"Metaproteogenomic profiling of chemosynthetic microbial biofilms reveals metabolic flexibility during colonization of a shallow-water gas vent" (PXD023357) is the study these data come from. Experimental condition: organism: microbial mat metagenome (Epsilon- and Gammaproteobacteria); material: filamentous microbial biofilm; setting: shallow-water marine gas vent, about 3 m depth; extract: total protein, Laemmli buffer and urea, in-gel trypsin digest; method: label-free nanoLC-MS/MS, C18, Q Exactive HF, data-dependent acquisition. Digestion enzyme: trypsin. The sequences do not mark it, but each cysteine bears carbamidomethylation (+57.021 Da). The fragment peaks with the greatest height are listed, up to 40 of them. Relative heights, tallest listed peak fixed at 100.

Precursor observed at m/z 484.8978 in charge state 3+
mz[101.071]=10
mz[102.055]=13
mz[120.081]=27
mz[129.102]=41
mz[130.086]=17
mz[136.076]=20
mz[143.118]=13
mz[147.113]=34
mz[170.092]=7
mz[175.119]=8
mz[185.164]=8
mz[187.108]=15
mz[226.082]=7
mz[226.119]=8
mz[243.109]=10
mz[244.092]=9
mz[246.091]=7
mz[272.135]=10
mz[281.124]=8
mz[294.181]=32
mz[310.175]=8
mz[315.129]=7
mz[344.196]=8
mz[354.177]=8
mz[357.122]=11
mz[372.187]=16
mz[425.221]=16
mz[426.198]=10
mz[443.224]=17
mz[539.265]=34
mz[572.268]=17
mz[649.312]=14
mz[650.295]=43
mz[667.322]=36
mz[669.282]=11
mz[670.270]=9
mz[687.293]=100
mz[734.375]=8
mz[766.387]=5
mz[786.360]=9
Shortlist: {"KNEAEDVQNMFK": "99%"}
Mods: none | Precursor mass error: +0.1 ppm | Intensity explained: 81% | Bond coverage: 9 of 11 | Neutral mass: 1451.672 Da | Order taken from the database: K1-E3
Assignments: y1 +K 147.113 | y2 +F 294.181 | y3 +M 425.221 | y4 +N 539.265 | y5 +Q 667.322 | y6 +V 766.387 | b3 +KNE 372.187 | b4 +A 443.224 | b5 +E 572.268 | b6 +D 687.293 | b7 +V 786.360 | y1-H2O 129.102 | y1-NH3 130.086 | y5-NH3 650.295 | b2-NH3 226.119 | b3-H2O 354.177 | b4-NH3 426.198 | b6-H2O 669.282 | b6-NH3 670.270 | a3 344.196 | NE-H2O internal 226.082 | QN internal 243.109 | NE internal 244.092 | NM internal 246.091 | NEA internal 315.129 | Imm-Q 101.071 | Imm-E 102.055 | Imm-F 120.081